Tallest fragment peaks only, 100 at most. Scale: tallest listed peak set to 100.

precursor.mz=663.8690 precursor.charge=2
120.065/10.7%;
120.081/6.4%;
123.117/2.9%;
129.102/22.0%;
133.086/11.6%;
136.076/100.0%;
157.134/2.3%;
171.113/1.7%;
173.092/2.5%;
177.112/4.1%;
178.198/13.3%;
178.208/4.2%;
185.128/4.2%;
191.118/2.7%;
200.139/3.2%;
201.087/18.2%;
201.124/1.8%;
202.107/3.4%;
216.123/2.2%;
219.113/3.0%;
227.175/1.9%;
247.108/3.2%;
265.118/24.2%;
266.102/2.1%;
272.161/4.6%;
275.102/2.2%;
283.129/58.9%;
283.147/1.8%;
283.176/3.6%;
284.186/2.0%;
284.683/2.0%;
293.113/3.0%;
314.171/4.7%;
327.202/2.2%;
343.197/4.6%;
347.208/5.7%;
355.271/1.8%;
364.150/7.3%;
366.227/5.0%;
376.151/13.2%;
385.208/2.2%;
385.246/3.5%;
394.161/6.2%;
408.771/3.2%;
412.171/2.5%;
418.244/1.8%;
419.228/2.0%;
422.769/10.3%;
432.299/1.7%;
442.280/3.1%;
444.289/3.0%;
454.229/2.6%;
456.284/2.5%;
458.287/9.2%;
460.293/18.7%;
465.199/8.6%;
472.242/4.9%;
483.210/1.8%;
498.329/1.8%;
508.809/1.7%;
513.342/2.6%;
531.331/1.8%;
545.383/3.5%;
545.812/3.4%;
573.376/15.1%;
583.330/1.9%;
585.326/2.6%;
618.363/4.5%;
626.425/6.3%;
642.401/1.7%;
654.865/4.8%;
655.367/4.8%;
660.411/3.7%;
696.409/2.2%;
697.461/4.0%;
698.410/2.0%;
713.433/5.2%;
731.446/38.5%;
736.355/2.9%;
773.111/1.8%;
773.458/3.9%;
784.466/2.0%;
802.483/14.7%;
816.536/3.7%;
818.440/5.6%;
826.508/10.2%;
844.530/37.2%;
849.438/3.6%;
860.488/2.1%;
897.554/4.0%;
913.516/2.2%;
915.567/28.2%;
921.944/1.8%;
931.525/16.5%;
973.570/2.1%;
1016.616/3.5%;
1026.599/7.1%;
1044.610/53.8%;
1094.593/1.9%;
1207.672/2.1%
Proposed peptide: FAKIISAIAEYT
Reliability: very strong, 99%
Chemical formula: C63H99N13O18
Theoretical neutral mass: 1325.7231 Da
Mass error: +0.3 ppm
Share of listed intensity explained: 73%
Bond coverage: 10 of 11
From protein: Uncharacterized protein (LOC112291799, A0A2K1JIX3)
Protein's organism: Physcomitrium patens
Assigned peaks: 120.065 [y1+] | 120.081 [imm(F)] | 136.076 [imm(Y)] | 157.134 [internal-AI-CO] | 173.092 [internal-AE-CO] | 185.128 [internal-AI] | 191.118 [a2+] | 200.139 [internal-AK] | 201.087 [internal-AE] | 201.124 [internal-IS] | 219.113 [b2+] | 227.175 [internal-II] | 265.118 [y2-H2O+] | 272.161 [internal-ISA] | 275.102 [internal-EY-H2O] | 283.129 [y2+] | 293.113 [internal-EY] | 314.171 [internal-IAE] | 343.197 [internal-SAIA] | 347.208 [b3+] | 355.271 [internal-KII] | 364.150 [internal-AEY] | 366.227 [b7++] | 385.208 [internal-AIAE] | 385.246 [internal-IISA] | 394.161 [y3-H2O+] | 412.171 [y3+] | 422.769 [b8++] | 432.299 [a4+] | 442.280 [b4-H2O+] | 458.287 [b9++] | 460.293 [b4+] | 465.199 [y4-H2O+] | 483.210 [y4+] | 545.383 [a5+] | 545.812 [y10-H2O++] | 573.376 [b5+] | 642.401 [b6-H2O+] | 654.865 [precursor-H2O++] | 655.367 [precursor-H2O++ iso1] | 660.411 [b6+] | 713.433 [b7-H2O+] | 731.446 [b7+] | 736.355 [y7-H2O+] | 816.536 [a8+] | 844.530 [b8+] | 849.438 [y8-H2O+] | 897.554 [b9-H2O+] | 915.567 [b9+] | 1016.616 [a10+] | 1026.599 [b10-H2O+] | 1044.610 [b10+] | 1207.672 [b11+]

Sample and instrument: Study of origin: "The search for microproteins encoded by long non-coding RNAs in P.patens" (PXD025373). Biological source: Physcomitrium patens. Endogenous peptide extraction as described previously; LC-MS/MS on a Q Exactive HF. Conditions of this sample: material: gametophore; extract: endogenous peptides. Prep note: protease digestion skipped. The fragmentation method was HCD, and the measurements were made on Q Exactive HF.